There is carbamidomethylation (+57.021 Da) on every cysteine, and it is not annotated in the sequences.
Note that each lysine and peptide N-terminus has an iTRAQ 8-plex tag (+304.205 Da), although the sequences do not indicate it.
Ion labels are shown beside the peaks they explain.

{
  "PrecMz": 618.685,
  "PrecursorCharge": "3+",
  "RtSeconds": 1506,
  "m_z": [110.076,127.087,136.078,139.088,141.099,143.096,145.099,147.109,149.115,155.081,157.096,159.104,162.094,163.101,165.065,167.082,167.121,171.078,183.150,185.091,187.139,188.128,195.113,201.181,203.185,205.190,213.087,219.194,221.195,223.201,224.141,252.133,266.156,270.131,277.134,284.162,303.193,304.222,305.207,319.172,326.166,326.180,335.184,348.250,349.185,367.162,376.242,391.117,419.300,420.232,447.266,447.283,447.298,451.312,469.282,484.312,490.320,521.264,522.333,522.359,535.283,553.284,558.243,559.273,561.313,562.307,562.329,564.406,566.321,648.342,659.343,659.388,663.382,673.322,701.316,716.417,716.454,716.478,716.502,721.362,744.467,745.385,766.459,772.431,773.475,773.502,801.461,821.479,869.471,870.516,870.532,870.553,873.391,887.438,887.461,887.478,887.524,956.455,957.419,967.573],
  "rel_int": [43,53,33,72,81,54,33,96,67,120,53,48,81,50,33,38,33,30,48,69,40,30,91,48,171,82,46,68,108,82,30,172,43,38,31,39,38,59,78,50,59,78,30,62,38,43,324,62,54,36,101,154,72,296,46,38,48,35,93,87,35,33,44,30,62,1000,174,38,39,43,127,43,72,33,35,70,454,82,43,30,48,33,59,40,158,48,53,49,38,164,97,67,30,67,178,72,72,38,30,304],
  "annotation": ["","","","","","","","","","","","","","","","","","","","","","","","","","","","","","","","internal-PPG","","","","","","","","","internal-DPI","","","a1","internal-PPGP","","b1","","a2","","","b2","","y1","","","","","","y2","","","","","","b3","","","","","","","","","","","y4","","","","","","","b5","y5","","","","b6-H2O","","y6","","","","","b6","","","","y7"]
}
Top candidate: AADPIDPPGPPAK 99%
Modifications: only the fixed ones; Molecular formula: C70[13C]14H136N20[15N]2O24; Calculated monoisotopic mass: 1853.0508 Da; Matched intensity: 41%; Bonds covered: 10 of 12; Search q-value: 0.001; Source protein: Titin (TTN, A0ABI8A553)

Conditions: Sample origin: Felis catus. Sample details: time: 7 days post-infection. The protease used was trypsin. Acquired on TripleTOF 5600.